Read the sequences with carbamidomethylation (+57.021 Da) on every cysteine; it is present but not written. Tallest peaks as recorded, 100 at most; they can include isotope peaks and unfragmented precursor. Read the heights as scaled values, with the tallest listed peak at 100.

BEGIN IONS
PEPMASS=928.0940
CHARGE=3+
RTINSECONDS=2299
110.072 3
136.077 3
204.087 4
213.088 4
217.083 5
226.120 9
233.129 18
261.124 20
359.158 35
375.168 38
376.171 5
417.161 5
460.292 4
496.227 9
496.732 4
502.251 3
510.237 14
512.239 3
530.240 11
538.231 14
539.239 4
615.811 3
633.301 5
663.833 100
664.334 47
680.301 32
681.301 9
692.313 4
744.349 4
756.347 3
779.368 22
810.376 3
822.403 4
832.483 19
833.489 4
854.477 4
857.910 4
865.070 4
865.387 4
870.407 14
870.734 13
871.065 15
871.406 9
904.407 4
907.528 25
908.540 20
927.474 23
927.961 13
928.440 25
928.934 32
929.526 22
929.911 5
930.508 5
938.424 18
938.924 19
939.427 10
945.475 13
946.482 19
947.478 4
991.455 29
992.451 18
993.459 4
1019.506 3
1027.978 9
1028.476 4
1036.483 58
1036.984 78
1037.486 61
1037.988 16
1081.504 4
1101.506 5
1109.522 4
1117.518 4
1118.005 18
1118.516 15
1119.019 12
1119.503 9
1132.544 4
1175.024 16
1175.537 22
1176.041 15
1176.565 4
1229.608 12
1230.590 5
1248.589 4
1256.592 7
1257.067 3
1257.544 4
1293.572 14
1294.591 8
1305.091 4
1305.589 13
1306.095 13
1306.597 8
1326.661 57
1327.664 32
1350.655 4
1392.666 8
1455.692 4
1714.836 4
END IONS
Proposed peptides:
#1 ATPYNYPVPVRDDGNMPDVPSHPQD isolated at M+1 (prob. 90%)
PTMs: none
Theoretical neutral mass: 2780.2500 Da
Intensity explained: 45%
Protein match: NADH dehydrogenase [ubiquinone] 1 alpha subcomplex subunit 3 (NDUFA3, O95167)
Residues: 48-72
Species: Homo sapiens
Measured neutral mass: 2781.260 Da (M+1 peak)
Stretches of unproven order: A1-T2, P7-V8, P9-D13, G14-M16, P17-D18, P20-H22, P23-D25
Marked peaks:
| m/z | ion |
|---|---|
| 110.07 | H immonium |
| 136.08 | Y immonium |
| 359.16 | y3 |
| 375.17 | PYN internal |
| 376.17 | PYN internal 13C |
| 496.23 | y9^2 |
| 496.73 | y9^2 13C |
| 538.23 | PYNY internal |
| 539.24 | PYNY internal 13C |
| 633.30 | PDVPSH internal |
| 680.30 | y6 |
| 681.30 | y6 13C |
| 692.31 | b6-18 |
| 779.37 | y7 |
| 929.91 | y17-17^2 |
| 938.42 | y17^2 |
| 938.92 | y17^2 13C |
| 939.43 | y17^2 13C2 |
| 991.46 | y9 |
| 992.45 | y9 13C |
| 993.46 | y9 13C2 |
| 1027.98 | y19-17^2 |
| 1028.48 | y19-17^2 13C |
| 1036.48 | y19^2 |
| 1036.98 | y19^2 13C |
| 1037.49 | y19^2 13C2 |
| 1037.99 | y19^2 13C3 |
| 1109.52 | y20-17^2 |
| 1118.01 | y20^2 |
| 1118.52 | y20^2 13C |
| 1119.02 | y20^2 13C2 |
| 1175.02 | y21^2 |
| 1256.59 | y22^2 |
| 1293.57 | y12 |
| 1305.09 | y23^2 |
| 1305.59 | y23^2 13C |
| 1306.10 | y23^2 13C2 |
| 1306.60 | y23^2 13C3 |

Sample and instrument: In terms of species, the sample is from Homo sapiens. Fragment ions were generated by HCD.